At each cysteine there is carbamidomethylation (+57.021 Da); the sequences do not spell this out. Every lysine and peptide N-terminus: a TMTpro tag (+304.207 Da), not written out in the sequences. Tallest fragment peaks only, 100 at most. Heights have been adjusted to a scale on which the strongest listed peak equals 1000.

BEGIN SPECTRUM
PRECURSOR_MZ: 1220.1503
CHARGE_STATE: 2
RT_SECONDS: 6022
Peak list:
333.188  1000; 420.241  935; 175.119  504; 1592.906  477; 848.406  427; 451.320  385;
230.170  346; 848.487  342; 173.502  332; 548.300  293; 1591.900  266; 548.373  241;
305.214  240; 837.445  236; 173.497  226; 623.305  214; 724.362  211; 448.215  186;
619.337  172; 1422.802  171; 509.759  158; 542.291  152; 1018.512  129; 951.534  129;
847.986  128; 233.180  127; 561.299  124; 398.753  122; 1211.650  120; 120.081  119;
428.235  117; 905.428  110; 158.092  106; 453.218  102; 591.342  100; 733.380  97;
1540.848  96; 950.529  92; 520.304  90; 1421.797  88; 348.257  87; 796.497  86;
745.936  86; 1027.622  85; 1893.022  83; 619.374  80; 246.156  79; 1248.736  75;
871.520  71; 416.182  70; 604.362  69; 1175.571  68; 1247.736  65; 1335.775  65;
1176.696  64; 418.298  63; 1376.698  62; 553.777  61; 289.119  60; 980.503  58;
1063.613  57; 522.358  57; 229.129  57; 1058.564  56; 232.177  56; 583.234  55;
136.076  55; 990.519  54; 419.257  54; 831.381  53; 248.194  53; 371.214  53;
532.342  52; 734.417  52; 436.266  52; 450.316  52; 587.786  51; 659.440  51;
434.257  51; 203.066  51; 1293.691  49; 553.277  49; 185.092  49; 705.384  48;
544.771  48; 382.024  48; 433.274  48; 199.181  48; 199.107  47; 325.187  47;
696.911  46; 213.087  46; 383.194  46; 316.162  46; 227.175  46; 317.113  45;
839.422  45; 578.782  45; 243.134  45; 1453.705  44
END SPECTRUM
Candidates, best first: {"DQANDGLSSALLILYLDSAR": "99%"}
Mods: only the fixed ones | Intensity explained: 53% | Measured neutral mass: 2438.286 Da | Stretches of unproven order: none
Fragment annotation:
Y immonium 136.076
y_1-NH3 158.092
y_1 175.119
internal LL-CO 199.181
internal DS 203.066
internal LL 227.175
y_2-NH3 229.129
y_2 246.156
whole tag 305.214
y_3-NH3 316.162
y_3 333.188
b_1 420.241
y_4 448.215
a_2 520.304
b_2 548.300
y_5 561.299
a_3 591.342
b_3 619.337
a_4 705.384
y_6 724.362
b_4 733.380
b_5-NH3 831.381
y_7 837.445
b_5 848.406
b_6 905.428
y_8 950.529
a_7 990.519
b_7 1018.512
y_9 1063.613
y_10 1176.696
precursor-NH3++ 1211.650
y_11 1247.736
y_11 isotope 1248.736
b_11 1376.698
y_13 1421.797
y_15 1591.900
y_15 isotope 1592.906

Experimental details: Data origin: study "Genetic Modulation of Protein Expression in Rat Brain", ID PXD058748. The origin of the sample is Rattus norvegicus. Sample conditions: material: whole brain. Proteins were proteolysed with trypsin. Acquired on Orbitrap Fusion with HCD.